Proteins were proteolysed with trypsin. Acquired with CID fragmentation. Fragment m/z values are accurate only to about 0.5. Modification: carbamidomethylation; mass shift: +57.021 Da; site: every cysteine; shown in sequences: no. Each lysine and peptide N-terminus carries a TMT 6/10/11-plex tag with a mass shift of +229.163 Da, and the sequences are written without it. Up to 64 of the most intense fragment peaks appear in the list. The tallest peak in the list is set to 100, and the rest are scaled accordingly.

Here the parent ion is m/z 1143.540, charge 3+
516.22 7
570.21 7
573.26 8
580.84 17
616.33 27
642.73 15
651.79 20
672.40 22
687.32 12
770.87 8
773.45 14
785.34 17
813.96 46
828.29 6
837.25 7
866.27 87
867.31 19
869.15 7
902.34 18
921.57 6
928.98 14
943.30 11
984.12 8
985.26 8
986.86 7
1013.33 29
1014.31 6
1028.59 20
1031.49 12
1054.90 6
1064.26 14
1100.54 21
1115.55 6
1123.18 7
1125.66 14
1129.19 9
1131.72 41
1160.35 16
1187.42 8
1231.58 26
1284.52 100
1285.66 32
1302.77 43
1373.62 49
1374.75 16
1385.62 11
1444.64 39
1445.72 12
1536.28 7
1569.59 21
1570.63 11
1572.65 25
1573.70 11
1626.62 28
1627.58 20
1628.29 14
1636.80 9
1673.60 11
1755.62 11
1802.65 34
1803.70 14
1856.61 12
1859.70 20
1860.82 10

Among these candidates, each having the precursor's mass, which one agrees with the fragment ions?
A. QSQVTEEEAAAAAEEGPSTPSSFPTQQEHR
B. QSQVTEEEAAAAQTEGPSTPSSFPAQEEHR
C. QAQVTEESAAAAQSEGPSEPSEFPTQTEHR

Result: B, QSQVTEEEAAAAQTEGPSTPSSFPAQEEHR.

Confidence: 0.99
Peak labels: y4 570.21, y7 866.27, y8 1013.33, y9 1100.54, y10 1187.42, y11 1284.52, y11^2+ 642.73, y12 1385.62, y14 1569.59, y14^2+ 785.34, y15 1626.62, y15^2+ 813.96, y16 1755.62, y17 1856.61, y17^2+ 928.98, y19^2+ 1028.59, y29^2+ 1536.28, b3 573.26, b4 672.40, b5 773.45, b6 902.34, b7 1031.49, b7^2+ 516.22, b8 1160.35, b8^2+ 580.84, b9 1231.58, b9^2+ 616.33, b10^2+ 651.79, b11 1373.62, b11^2+ 687.32, b12 1444.64, b13 1572.65, b14 1673.60, b15 1802.65, b16 1859.70, y16-H2O^2+ 869.15, y20-H2O^2+ 1054.90, b16-H2O^2+ 921.57, y7 M+1 867.31, y11 M+1 1285.66, b11 M+1 1374.75, b12 M+1 1445.72, y14 M+1 1570.63, b13 M+1 1573.70, b15 M+1 1803.70, b16 M+1 1860.82